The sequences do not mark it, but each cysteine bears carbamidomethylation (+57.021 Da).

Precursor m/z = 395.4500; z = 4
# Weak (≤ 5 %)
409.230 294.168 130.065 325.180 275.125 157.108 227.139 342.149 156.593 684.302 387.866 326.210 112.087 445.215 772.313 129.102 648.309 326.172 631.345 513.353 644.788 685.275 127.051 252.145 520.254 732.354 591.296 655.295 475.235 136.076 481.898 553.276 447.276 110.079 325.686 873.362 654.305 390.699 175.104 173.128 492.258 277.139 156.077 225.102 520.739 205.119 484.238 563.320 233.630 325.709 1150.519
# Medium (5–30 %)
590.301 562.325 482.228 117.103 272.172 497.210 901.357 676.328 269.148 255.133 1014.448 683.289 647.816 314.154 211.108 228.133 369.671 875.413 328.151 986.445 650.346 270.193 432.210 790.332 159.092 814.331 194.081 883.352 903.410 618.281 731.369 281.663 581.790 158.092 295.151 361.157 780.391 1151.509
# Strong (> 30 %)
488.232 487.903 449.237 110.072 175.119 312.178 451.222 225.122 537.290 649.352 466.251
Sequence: VQGDGRWMSLHHR [confident]
Elemental formula: C67H103N25O18S | Monoisotopic mass: 1577.7634 Da | Error: +4.8 ppm | Intensity explained: 46% | Protein match: Platelet-activating factor acetylhydrolase IB subunit alpha1 (PAFAH1B3, Q15102) | Position in protein: 17-29 | Taxon: Homo sapiens | Neutral mass: 1577.771 Da
Ion assignments: 175.119 [y1], 312.178 [y2], 156.593 [y2(2+)], 449.237 [y3], 225.122 [y3(2+)], 562.325 [y4], 281.663 [y4(2+)], 649.352 [y5], 325.180 [y5(2+)], 780.391 [y6], 390.699 [y6(2+)], 590.301 [y9(2+)], 647.816 [y10(2+)], 432.210 [y10(3+)], 676.328 [y11(2+)], 451.222 [y11(3+)], 228.133 [b2], 157.108 [y1-H2O], 158.092 [y1-NH3], 294.168 [y2-H2O], 295.151 [y2-NH3], 631.345 [y5-H2O], 553.276 [y8-NH3(2+)], 581.790 [y9-NH3(2+)], 211.108 [b2-NH3], 275.125 [HH internal], 110.072 [immonium H], 112.087 [immonium R-NH3], 159.092 [immonium W]

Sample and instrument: The biological material was derived from Homo sapiens. Fragmentation technique: HCD.